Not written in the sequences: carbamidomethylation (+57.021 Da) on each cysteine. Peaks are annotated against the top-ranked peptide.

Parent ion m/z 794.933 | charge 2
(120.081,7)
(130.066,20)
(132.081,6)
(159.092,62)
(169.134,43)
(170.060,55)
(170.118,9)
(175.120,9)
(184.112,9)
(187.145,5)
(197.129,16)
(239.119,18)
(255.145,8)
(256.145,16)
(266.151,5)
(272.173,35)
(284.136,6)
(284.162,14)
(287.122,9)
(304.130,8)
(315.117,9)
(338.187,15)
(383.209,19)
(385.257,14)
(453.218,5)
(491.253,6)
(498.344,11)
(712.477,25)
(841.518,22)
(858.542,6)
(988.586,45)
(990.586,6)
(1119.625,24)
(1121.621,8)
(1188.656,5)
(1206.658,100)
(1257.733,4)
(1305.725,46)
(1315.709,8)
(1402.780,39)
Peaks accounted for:
175.120,y1
272.173,y2
385.257,y3
498.344,y4
712.477,y5
841.518,y6
988.586,y7
1119.625,y8
1206.658,y9
1305.725,y10
1402.780,y11
383.209,b3
255.145,y2-NH3
1188.656,y9-H2O
256.145,a2
169.134,int(PV-CO)
197.129,int(PV)
266.151,int(PVS-H2O)
284.162,int(PVS)
491.253,int(FEK[hydroxyisobutyryl])
120.081,imm F
159.092,imm W
Hits: {"WPVSMFEK[hydroxyisobutyryl]LLPR": "90%"}
Cleavages seen: 11 of 11

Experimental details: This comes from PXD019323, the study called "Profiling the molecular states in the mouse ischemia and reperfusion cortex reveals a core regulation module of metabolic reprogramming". The sample derives from Mus musculus. Proteins were digested with trypsin. Recorded with HCD fragmentation (instrument: Q Exactive Plus).